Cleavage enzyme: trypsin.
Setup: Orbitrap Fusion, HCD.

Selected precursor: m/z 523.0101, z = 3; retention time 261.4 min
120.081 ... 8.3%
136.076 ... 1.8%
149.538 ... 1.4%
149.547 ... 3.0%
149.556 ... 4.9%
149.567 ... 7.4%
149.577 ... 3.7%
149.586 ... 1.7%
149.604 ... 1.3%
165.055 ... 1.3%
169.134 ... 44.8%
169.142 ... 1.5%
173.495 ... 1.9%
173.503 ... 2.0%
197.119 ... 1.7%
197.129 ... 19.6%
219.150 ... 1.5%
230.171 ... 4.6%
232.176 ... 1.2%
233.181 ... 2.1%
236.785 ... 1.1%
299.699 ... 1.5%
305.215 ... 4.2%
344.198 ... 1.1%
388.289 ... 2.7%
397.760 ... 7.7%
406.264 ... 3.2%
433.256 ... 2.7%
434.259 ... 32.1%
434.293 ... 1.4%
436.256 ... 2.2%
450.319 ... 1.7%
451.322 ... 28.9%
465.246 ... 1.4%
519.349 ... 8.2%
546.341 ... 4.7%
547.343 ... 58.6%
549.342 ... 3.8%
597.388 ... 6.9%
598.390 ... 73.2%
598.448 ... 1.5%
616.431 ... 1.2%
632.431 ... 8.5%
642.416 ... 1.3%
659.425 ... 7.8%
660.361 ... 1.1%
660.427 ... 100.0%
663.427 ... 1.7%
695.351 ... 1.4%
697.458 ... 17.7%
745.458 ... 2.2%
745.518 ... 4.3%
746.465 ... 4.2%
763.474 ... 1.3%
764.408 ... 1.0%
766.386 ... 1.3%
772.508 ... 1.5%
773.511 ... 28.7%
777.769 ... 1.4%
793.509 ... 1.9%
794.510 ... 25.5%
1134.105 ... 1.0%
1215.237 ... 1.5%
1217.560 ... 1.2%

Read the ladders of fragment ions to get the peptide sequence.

The precursor has m/z 523.0101 and charge 3+, which gives a neutral mass of 1566.008 Da.

y ions in order from the C-terminus, measured from water plus a proton (19.018):
y1 451.322: +432.304 = K(+304.21)
y2 598.390: +147.068 = F
y3 697.458: +99.068 = V
y4 794.510: +97.052 = P
From: last y ion; to: whole peptide (MH+); difference: 772.51 = an open gap

The b ladder begins at 1.007 (a proton) and is read from the N-terminus:
b1 434.259: +433.252 = E with the terminal +304.21
b2 547.343: +113.084 = L/I
b3 660.427: +113.084 = L/I
b4 773.511: +113.084 = L/I

[+304.2071]-EILIPVFK[+304.2071] matches; calculated mass 1566.004 Da. Caveat: nothing in these steps tells L from I.

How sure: 0.99
Peaks accounted for: [(120.081, "imm F"), (169.134, "int. PV-CO"), (197.129, "int. PV"), (299.699, "y2++"), (305.215, "cleaved tag"), (344.198, "int. PVF"), (397.760, "y4++"), (406.264, "a1"), (434.259, "b1"), (434.293, "y1-NH3"), (451.322, "y1"), (519.349, "a2"), (547.343, "b2"), (598.390, "y2"), (632.431, "a3"), (642.416, "b3-H2O"), (660.427, "b3"), (697.458, "y3"), (745.518, "a4"), (773.511, "b4"), (794.510, "y4")]